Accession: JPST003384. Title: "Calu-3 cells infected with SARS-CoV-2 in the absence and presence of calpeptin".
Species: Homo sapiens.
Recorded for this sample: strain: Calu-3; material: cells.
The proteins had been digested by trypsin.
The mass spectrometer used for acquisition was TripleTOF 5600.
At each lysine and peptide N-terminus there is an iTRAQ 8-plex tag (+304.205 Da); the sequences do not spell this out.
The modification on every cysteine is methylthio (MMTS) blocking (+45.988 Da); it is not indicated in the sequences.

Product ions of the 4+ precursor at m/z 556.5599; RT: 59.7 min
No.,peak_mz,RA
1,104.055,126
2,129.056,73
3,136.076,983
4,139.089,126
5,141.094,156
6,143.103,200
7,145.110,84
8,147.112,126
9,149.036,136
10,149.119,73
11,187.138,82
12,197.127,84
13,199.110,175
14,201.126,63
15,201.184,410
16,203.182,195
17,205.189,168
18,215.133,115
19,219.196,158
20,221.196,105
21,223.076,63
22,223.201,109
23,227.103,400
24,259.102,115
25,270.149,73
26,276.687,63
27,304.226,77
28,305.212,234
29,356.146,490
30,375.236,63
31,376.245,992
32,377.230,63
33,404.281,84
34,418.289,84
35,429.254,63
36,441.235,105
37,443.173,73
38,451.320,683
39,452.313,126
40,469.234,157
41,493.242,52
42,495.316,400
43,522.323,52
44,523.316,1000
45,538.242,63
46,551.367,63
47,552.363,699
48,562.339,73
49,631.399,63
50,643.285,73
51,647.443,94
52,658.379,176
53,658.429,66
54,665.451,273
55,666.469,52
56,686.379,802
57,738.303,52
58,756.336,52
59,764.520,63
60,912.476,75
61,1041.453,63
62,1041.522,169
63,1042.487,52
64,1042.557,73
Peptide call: AFYPEEISSMVLTK, probability 99%
Modified residues: only the fixed ones | Calculated mass: 2222.2118 Da | Error: -0.6 ppm | Explained intensity: 62% | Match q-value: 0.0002 | Measured neutral mass: 2222.210 Da | Order taken from the database: P4-E5, I7-M10
Fragment assignments: 451.320 y1 +K, 552.363 y2 +T, 276.687 y2(2+), 665.451 y3 +L, 764.520 y4 +V, 376.245 b1 +A, 523.316 b2 +F, 686.379 b3 +Y, 912.476 b5 +PE, 1041.522 b6 +E, 647.443 y3-H2O, 495.316 a2, 658.379 a3, 227.103 internal PE, 356.146 internal PEE, 104.055 M immonium, 136.076 Y immonium, 305.212 tag ion